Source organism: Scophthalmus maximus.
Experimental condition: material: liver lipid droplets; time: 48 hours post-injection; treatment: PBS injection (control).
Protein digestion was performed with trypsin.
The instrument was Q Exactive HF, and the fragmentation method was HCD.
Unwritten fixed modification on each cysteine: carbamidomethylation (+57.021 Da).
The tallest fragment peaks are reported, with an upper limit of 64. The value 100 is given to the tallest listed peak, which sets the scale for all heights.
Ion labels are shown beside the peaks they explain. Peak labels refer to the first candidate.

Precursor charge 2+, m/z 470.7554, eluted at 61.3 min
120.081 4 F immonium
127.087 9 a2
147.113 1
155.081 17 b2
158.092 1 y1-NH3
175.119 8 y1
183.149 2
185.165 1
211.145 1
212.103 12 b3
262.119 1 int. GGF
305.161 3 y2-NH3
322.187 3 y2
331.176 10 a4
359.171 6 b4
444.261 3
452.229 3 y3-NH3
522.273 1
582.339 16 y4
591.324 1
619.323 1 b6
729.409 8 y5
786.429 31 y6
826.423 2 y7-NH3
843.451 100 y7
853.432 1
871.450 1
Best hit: PGGFLFFR
Reliability: 99%
Close rivals: none found
Modifications: none | Formula: C48H65N11O9 | Error: -0.5 ppm | Intensity explained: 95% | Backbone bonds with an ion: 6 of 7 | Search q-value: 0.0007 | Observed mass: 939.496 Da | Stretches of unproven order: L5-F6